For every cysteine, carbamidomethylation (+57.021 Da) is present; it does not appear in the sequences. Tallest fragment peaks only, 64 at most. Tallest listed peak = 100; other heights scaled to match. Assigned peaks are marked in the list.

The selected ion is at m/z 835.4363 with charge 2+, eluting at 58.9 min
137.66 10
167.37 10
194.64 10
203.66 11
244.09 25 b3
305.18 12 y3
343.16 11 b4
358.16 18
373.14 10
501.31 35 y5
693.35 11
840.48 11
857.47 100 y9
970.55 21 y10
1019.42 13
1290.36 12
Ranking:
1. GGEVEEVIPATSPVGTK - 0.90
Mods: none
Monoisotopic mass: 1668.8570 Da
Bond coverage: 6 of 16
Protein: DNA mismatch repair protein MutL (mutL, Q04MR4)
Neutral mass: 1668.858 Da

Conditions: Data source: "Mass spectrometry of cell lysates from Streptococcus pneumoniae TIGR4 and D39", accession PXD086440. Organisms in this study: Streptococcus pneumoniae TIGR4 and Streptococcus pneumoniae D39. The peptides come from proteins digested with trypsin. Acquisition was done on Q Exactive HF.